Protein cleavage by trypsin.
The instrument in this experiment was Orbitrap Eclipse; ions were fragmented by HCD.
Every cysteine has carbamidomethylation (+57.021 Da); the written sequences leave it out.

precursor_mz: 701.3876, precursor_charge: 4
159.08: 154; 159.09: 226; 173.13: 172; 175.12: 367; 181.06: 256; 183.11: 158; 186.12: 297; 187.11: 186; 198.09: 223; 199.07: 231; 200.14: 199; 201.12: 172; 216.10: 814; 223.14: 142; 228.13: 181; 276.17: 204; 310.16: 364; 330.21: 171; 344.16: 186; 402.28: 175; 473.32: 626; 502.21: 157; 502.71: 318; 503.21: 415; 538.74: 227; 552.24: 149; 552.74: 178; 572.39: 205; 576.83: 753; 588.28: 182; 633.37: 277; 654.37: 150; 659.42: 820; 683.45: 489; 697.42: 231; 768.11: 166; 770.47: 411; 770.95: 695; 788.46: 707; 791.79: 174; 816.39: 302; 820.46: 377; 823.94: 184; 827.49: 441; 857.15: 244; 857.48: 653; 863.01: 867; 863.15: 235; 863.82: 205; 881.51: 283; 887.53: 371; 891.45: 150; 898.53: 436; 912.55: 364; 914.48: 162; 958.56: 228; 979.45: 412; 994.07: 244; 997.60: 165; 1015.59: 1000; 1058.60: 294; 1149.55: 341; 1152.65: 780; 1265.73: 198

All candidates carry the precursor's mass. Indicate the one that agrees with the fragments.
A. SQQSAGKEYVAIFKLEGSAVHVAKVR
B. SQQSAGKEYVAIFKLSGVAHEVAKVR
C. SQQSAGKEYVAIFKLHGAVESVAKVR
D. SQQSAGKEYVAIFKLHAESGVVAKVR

C - SQQSAGKEYVAIFKLHGAVESVAKVR.

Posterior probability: 0.99
Identified fragments: int. SA 159.08, y1 175.12, int. GK 186.12, int. SV 187.11, b2-H2O 198.09, b2-NH3 199.07, int. AK 200.14, b2 216.10, int. GAV 228.13, int. FK 276.17, y6 2+ 330.21, b3 344.16, y3 402.28, y4 473.32, y5 572.39, y11 2+ 576.83, y12 2+ 633.37, y6 659.42, y13 2+ 697.42, y14 2+ 770.95, y7 788.46, b8 816.39, y23 3+ 820.46, y15 2+ 827.49, y16 2+ 863.01, y24 3+ 863.15, y8 887.53, y17 2+ 912.55, b17-NH3 2+ 914.48, y9 958.56, b9 979.45, y18 2+ 994.07, y10 1015.59, y19 2+ 1058.60, b11 1149.55, y11 1152.65, y12 1265.73